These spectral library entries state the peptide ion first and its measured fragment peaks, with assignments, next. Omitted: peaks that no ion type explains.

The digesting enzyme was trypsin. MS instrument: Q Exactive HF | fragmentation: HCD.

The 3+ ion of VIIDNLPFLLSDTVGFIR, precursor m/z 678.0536
1364.756(17) (y12),
1346.743(5) (y12-H2O),
1267.702(5) (y11),
1120.635(12) (y10),
1102.631(3) (y10-H2O),
1025.604(7) (b9),
1007.552(42) (y9),
989.535(8) (y9-H2O),
912.520(15) (b8),
894.469(100) (y8),
876.457(13) (y8-H2O),
807.437(38) (y7),
789.428(4) (y7-H2O),
765.455(5) (b7),
692.409(48) (y6),
668.398(34) (b6),
651.372(15) (b6-NH3),
591.363(28) (y5),
555.314(22) (b5),
538.287(10) (b5-NH3),
492.294(60) (y4),
475.269(4) (y4-NH3),
471.298(6) (internal LPFL),
456.246(14) (internal IIDN),
441.271(3) (b4),
435.273(10) (y3),
358.213(20) (internal LPF),
343.161(36) (internal IDN),
326.245(5) (b3),
304.115(4) (internal SDT),
288.204(6) (y2),
286.104(8) (internal SDT-H2O),
271.176(8) (y2-NH3),
261.160(5) (internal FL),
245.129(24) (internal PF),
233.164(5) (internal FL-CO),
230.077(17) (internal DN),
229.118(8) (internal ID),
228.134(5) (internal NL),
227.175(6) (internal II),
217.134(19) (internal PF-CO),
213.160(40) (b2),
211.144(9) (internal LP),
203.067(5) (internal SD),
201.124(14) (internal LS),
200.139(6) (internal NL-CO),
199.181(13) (internal II-CO),
185.165(78) (a2),
183.149(12) (internal LP-CO),
183.114(5) (internal LS-H2O),
175.120(33) (y1),
173.129(18) (internal LS-CO),
158.092(4) (y1-NH3),
157.096(3) (internal VG),
129.102(11) (internal VG-CO),
120.081(46) (immonium F)
ID confidence: confident

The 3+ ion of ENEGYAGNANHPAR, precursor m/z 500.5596
907.449(12) (y9),
890.424(3) (y9-NH3),
836.413(22) (y8),
819.389(4) (y8-NH3),
779.398(7) (y7),
665.347(15) (y6),
594.311(17) (y5),
480.268(19) (y4),
412.146(7) (b4-H2O),
355.124(6) (b3-H2O),
343.209(72) (y3),
326.182(4) (y3-NH3),
314.148(4) (internal AGNA),
301.117(2) (internal NEG),
292.130(5) (internal GYA),
283.105(2) (internal NEG-H2O),
246.157(5) (y2),
244.092(16) (b2),
243.109(10) (internal AGN),
235.119(12) (internal HP),
227.066(5) (b2-NH3),
226.082(36) (b2-H2O),
221.092(11) (internal GY),
216.097(10) (a2),
193.097(25) (internal GY-CO),
187.072(8) (internal EG),
186.088(4) (internal NA),
175.119(27) (y1),
172.072(7) (internal GN),
169.097(2) (internal PA),
169.060(4) (internal EG-H2O),
159.076(3) (internal EG-CO),
141.102(2) (internal PA-CO),
136.076(100) (immonium Y),
129.066(8) (internal AG)
ID confidence: confident

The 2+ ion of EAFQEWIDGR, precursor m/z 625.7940
1121.546(5) (y9),
903.437(5) (y7),
886.415(6) (b7-H2O),
775.374(13) (y6),
646.329(15) (y5),
460.254(8) (y4),
347.169(8) (y3),
330.146(4) (b3-H2O),
232.140(23) (y2),
201.088(17) (b2),
183.078(7) (b2-H2O),
175.119(9) (y1),
173.092(20) (a2),
159.092(32) (immonium W),
120.081(100) (immonium F)
ID confidence: confident

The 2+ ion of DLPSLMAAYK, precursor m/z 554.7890
880.461(25) (y8),
783.408(42) (y7),
696.375(20) (y6),
583.292(15) (y5),
571.292(8) (internal PSLMAA),
500.255(5) (internal PSLMA),
452.251(12) (y4),
440.734(5) (y8(2+)),
429.218(5) (internal PSLM),
403.201(4) (internal SLMA),
381.216(9) (y3),
310.177(14) (y2),
298.176(10) (a3),
274.123(5) (internal MAA),
229.118(9) (b2),
201.123(100) (a2),
147.113(41) (y1),
136.076(55) (immonium Y),
130.086(20) (y1-NH3),
129.102(60) (y1-H2O)
ID confidence: confident

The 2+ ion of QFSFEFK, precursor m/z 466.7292
804.396(1) (y6),
657.323(8) (y5),
621.265(7) (b5-H2O),
570.292(4) (y4),
511.218(1) (internal FSFE),
492.225(3) (b4-H2O),
423.225(5) (y3),
405.213(8) (y3-H2O),
364.150(5) (internal SFE),
346.141(2) (b3-NH3),
345.155(4) (b3-H2O),
294.181(21) (y2),
277.119(3) (internal FE),
276.171(3) (y2-H2O),
259.106(3) (b2-NH3),
258.123(5) (b2-H2O),
248.139(5) (a2),
235.108(9) (internal FS),
207.113(13) (internal FS-CO),
147.113(24) (y1),
130.086(16) (y1-NH3),
129.102(28) (y1-H2O),
120.081(100) (immonium F)
ID confidence: confident

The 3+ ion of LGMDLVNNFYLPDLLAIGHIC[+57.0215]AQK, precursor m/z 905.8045
1711.928(8) (y15),
1548.853(15) (y14),
1435.776(100) (y13),
1338.720(6) (y12),
1280.631(8) (b11),
1263.620(6) (b11-NH3),
1223.697(12) (y11),
1150.526(6) (b10-NH3),
1110.611(24) (y10),
1004.489(7) (b9),
997.525(58) (y9),
987.460(7) (b9-NH3),
926.489(39) (y8),
840.398(7) (b8-NH3),
813.404(77) (y7),
756.382(25) (y6),
718.393(7) (y13(2+)),
629.334(8) (b6),
623.376(8) (internal PDLLAI),
619.325(22) (y5),
601.335(7) (a6),
539.227(27) (internal NNFY),
530.263(19) (b5),
512.251(7) (b5-H2O),
510.295(17) (internal PDLLA),
506.240(29) (y4),
502.270(28) (a5),
475.232(6) (internal VNNF),
468.204(6) (internal GHIC[+57.0215]),
439.257(13) (internal LPDL),
425.181(24) (internal NFY),
417.181(69) (b4),
399.168(6) (b4-H2O),
389.184(16) (a4),
376.161(59) (internal NNF),
360.161(10) (internal MDL),
346.210(11) (y3),
328.161(6) (internal VNN),
326.171(51) (internal LPD),
311.137(19) (internal FY),
308.171(7) (internal IGH),
304.096(43) (internal GMD),
302.154(6) (b3),
283.144(12) (internal FY-CO),
277.155(5) (internal YL),
275.171(8) (y2),
262.118(13) (internal NF),
258.144(7) (y2-NH3),
249.160(11) (internal YL-CO),
247.075(16) (internal MD),
234.123(10) (internal NF-CO),
229.119(16) (internal DL),
229.093(41) (internal NN),
227.176(8) (internal LL),
214.119(9) (internal VN),
213.159(10) (internal LV),
213.087(54) (internal PD),
201.123(16) (internal DL-CO),
199.180(9) (internal LL-CO),
189.070(9) (internal GM),
185.165(11) (internal LV-CO),
171.113(20) (b2),
147.113(20) (y1),
136.076(73) (immonium Y),
130.086(14) (y1-NH3),
129.102(22) (y1-H2O),
120.081(42) (immonium F)
ID confidence: confident